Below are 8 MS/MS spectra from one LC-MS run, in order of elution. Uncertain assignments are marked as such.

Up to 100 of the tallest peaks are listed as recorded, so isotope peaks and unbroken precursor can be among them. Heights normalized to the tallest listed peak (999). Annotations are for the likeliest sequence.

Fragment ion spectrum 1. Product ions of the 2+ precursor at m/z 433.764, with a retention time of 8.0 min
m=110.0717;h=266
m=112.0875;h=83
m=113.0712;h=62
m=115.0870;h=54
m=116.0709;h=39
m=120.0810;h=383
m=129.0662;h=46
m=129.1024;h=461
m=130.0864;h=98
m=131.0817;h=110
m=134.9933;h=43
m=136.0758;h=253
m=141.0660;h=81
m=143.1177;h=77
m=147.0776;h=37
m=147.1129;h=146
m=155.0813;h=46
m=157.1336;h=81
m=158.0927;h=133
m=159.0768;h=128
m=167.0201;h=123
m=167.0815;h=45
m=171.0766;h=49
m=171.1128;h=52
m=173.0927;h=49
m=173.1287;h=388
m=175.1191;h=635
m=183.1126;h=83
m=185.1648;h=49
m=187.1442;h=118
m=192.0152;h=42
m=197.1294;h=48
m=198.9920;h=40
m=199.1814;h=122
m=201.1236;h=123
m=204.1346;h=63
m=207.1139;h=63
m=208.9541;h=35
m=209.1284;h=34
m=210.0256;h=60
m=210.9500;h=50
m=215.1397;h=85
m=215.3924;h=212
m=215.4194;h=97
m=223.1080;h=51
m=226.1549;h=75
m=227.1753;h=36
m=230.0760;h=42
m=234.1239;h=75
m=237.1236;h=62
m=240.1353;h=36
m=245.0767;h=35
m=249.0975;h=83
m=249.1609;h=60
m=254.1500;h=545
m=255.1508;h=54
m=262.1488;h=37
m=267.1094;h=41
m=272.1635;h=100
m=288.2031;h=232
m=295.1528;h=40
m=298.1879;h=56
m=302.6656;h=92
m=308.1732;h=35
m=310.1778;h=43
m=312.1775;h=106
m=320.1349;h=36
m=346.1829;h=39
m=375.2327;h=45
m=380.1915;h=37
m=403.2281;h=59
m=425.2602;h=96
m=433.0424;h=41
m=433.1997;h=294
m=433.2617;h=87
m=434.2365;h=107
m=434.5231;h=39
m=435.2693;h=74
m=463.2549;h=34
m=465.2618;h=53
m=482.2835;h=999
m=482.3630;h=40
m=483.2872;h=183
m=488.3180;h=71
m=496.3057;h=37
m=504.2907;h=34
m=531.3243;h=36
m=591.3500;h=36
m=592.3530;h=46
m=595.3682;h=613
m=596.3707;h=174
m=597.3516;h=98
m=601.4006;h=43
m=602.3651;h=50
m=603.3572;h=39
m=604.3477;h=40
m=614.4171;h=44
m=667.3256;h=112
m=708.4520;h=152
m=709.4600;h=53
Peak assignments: 175.1191 is y1 +R | 312.1775 is y2 +H | 425.2602 is y3 +L | 482.2835 is y4 +G | 595.3682 is y5 +L | 298.1879 is y5(2+) | 708.4520 is y6 +L | 159.0768 is b2 +GT | 272.1635 is b3 +L | 158.0927 is y1-NH3 | 295.1528 is y2-NH3 | 465.2618 is y4-NH3 | 141.0660 is b2-H2O | 254.1500 is b3-H2O | 131.0817 is a2 | 308.1732 is internal GLH | 110.0717 is H immonium | 112.0875 is R-NH3 immonium | 255.1508 is b3-H2O+i | 483.2872 is y4+i | 596.3707 is y5+i | 709.4600 is y6+i
Match: GTLLGLHR
Confidence: 90%
Modifications: none; Bond coverage: 6 of 7; Stretches of unproven order: G1-T2

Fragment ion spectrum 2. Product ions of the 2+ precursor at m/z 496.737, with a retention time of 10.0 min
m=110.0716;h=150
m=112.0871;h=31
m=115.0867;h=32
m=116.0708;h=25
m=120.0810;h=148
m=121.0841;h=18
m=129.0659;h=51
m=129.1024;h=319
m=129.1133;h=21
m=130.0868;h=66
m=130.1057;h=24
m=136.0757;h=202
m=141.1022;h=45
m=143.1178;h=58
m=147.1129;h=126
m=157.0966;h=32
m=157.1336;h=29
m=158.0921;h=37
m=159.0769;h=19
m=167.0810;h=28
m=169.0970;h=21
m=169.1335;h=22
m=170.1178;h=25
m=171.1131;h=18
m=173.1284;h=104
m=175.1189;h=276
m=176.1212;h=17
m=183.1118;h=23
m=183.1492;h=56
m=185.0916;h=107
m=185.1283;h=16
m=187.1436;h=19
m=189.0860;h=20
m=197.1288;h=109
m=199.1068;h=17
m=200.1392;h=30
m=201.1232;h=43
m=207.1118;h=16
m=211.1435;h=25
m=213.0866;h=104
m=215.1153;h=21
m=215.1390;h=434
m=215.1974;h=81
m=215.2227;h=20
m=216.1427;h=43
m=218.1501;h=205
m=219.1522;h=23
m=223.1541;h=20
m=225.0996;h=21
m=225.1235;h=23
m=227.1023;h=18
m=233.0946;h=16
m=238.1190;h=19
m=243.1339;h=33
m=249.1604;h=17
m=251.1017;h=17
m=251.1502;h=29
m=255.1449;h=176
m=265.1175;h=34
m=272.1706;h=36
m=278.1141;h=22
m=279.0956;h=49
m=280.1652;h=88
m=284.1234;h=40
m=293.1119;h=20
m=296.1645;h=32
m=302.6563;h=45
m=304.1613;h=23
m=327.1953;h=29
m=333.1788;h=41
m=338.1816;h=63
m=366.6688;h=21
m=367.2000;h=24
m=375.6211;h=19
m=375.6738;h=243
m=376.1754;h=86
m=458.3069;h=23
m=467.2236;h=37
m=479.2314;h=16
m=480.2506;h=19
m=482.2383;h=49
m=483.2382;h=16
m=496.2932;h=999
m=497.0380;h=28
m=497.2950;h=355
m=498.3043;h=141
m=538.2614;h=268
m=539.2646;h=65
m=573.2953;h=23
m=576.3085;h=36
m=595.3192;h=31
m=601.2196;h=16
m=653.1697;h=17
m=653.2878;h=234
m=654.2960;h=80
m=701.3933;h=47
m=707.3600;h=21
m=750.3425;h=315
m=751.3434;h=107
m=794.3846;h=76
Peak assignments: 175.1189 is y1 +R | 304.1613 is y2 +E | 467.2236 is y3 +Y | 538.2614 is y4 +A | 653.2878 is y5 +D | 750.3425 is y6 +P | 375.6738 is y6(2+) | 243.1339 is b2 +EI | 158.0921 is y1-NH3 | 366.6688 is y6-H2O(2+) | 225.1235 is b2-H2O | 215.1390 is a2 | 284.1234 is internal PDA | 112.0871 is R-NH3 immonium | 129.1133 is R immonium | 136.0757 is Y immonium | 176.1212 is y1+i | 216.1427 is a2+i | 376.1754 is y6(2+)+i | 539.2646 is y4+i | 654.2960 is y5+i | 751.3434 is y6+i
Match: EIPDAYER
Confidence: 90%
Modifications: none; Bond coverage: 6 of 7; Stretches of unproven order: E1-I2

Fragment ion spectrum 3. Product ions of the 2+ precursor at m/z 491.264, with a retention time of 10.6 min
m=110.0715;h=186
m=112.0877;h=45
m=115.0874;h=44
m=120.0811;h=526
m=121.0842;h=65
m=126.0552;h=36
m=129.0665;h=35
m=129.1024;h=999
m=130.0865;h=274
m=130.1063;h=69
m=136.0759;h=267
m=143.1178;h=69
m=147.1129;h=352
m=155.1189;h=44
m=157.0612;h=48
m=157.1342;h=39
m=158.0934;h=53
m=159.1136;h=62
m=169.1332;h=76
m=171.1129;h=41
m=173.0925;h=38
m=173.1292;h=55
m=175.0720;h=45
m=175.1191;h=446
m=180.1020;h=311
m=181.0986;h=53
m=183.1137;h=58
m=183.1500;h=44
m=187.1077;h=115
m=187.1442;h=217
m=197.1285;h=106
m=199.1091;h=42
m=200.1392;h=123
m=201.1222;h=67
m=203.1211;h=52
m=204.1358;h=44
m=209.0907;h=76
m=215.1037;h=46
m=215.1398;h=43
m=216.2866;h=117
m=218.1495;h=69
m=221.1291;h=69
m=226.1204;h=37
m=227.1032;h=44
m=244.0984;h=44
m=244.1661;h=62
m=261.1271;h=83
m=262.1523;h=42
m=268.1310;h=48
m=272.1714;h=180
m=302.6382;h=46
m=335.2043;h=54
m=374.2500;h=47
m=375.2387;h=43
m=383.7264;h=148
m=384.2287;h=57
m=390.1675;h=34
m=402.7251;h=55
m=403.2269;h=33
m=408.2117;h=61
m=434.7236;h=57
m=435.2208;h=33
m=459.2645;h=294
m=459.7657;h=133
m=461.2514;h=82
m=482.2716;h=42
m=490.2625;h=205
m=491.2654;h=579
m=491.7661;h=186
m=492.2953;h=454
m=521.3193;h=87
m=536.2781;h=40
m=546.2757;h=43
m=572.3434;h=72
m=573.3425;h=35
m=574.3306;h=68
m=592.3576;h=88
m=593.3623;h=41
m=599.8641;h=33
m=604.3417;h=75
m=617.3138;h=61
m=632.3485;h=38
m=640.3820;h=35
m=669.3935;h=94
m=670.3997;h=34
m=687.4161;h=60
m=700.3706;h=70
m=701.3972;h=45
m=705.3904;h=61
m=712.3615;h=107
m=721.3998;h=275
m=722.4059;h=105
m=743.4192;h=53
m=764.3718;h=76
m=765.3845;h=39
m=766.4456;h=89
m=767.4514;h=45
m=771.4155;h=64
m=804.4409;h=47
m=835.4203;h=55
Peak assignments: no assignments
Match: unidentified

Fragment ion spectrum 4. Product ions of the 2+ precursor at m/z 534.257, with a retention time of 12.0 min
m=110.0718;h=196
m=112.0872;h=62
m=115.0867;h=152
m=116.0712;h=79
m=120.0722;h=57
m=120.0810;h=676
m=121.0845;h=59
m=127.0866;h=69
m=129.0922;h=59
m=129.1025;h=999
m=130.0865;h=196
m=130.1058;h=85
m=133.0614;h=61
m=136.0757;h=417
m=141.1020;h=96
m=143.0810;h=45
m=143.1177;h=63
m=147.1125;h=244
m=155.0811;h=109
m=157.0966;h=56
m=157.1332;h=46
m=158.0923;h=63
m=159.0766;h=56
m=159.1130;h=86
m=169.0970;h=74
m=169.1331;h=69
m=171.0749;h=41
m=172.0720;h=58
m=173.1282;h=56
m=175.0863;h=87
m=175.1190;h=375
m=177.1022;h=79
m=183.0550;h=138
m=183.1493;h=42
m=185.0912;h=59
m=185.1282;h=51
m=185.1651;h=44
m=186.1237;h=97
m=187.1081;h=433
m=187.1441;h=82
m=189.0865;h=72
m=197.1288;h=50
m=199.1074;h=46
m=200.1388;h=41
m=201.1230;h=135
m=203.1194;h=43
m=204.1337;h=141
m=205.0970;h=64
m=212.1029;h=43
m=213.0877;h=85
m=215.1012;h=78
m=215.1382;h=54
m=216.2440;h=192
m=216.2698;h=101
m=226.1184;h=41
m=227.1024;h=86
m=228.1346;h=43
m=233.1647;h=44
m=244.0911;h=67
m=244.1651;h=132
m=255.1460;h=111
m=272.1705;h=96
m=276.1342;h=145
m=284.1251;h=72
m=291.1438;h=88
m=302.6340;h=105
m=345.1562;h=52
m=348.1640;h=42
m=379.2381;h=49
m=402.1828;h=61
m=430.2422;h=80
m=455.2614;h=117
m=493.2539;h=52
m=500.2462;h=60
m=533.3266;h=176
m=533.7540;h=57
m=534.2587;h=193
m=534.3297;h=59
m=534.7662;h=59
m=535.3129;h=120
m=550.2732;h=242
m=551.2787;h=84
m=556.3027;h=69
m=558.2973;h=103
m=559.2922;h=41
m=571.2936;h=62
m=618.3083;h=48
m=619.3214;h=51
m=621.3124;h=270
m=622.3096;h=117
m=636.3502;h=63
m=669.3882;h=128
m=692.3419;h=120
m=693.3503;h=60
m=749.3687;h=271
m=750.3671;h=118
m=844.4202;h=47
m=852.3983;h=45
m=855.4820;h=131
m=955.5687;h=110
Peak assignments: no assignments
Match: no peptide assigned

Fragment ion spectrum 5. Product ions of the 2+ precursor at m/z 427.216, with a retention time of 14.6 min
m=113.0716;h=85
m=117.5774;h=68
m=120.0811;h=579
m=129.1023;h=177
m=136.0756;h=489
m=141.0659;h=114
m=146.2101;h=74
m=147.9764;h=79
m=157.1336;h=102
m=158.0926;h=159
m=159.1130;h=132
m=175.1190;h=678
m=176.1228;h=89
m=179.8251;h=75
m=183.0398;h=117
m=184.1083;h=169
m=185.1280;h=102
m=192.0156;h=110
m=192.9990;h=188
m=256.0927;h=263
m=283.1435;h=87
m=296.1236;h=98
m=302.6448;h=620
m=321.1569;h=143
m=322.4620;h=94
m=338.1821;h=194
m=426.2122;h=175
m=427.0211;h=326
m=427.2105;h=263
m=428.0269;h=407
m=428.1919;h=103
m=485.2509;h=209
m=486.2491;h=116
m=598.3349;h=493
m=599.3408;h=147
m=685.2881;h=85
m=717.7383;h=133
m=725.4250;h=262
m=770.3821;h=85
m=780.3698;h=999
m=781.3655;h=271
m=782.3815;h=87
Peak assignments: no assignments
Match: none found

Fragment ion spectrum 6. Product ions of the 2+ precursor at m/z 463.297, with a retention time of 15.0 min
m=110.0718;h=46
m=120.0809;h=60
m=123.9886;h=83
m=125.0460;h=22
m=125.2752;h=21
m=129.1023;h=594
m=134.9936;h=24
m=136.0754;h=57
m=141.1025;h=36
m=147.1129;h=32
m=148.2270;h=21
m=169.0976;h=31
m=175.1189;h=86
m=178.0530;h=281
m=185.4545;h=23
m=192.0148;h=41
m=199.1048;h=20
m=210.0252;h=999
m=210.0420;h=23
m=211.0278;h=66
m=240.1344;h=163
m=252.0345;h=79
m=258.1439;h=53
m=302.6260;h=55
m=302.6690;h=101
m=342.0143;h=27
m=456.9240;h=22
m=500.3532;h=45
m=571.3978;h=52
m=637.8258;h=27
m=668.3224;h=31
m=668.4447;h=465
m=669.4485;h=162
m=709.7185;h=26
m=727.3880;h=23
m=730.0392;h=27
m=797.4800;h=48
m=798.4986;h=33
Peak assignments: 175.1189 is y1 +R | 668.4447 is y6 | 797.4800 is y7 +E | 258.1439 is b2 +KE | 240.1344 is b2-H2O | 669.4485 is y6+i
Match: KEALVPLR
Confidence: 40%

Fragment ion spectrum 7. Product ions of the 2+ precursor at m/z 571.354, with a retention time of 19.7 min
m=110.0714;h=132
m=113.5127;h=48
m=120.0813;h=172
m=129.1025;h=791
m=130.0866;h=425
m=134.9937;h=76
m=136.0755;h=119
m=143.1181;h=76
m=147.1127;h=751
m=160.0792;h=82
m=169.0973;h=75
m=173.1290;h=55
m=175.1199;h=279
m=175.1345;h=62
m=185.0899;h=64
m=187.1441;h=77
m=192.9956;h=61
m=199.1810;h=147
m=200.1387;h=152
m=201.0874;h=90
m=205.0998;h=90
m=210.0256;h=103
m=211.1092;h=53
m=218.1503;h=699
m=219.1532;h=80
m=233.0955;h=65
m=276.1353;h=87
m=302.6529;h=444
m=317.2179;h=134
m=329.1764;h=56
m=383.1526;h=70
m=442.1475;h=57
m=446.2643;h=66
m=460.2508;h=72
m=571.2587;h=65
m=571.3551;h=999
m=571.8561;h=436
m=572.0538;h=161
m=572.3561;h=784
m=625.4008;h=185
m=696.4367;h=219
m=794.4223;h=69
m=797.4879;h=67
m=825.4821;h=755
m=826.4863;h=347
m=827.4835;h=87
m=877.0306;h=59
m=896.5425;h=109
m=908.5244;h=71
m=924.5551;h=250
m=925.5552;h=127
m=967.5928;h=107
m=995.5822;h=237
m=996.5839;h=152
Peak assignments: 147.1127 is y1 +K | 218.1503 is y2 +A | 317.2179 is y3 +V | 446.2643 is y4 +E | 625.4008 is b5 | 696.4367 is b6 +A | 825.4821 is b7 +E | 924.5551 is b8 +V | 995.5822 is b9 +A | 129.1025 is y1-H2O | 130.0866 is y1-NH3 | 200.1387 is y2-H2O | 967.5928 is y9-H2O | 797.4879 is a7 | 201.0874 is internal AE | 219.1532 is y2+i | 826.4863 is b7+i | 827.4835 is b7+2i | 925.5552 is b8+i | 996.5839 is b9+i
Match: RLELLAEVAK
Confidence: 90%
Modifications: none; Bond coverage: 5 of 9; Stretches of unproven order: R1-L5

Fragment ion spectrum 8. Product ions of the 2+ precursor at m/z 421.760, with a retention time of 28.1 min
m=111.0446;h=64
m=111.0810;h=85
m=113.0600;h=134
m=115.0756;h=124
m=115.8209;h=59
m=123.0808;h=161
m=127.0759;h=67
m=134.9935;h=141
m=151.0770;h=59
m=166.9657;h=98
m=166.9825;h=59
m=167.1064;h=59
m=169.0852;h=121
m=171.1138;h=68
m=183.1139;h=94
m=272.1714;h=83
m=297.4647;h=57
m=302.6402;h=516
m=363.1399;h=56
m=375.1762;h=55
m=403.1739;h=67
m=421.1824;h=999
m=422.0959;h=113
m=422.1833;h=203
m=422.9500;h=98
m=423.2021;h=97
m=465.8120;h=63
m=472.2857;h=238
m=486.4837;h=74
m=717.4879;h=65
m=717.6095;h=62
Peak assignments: no assignments
Match: unassigned

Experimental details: Biological source: Brachypodium distachyon. Conditions of this sample: material: leaf; health: healthy; extract: co-immunoprecipitation eluate, in-gel trypsin digest. Protease used: trypsin. Note that the data were acquired on Q Exactive HF with HCD fragmentation.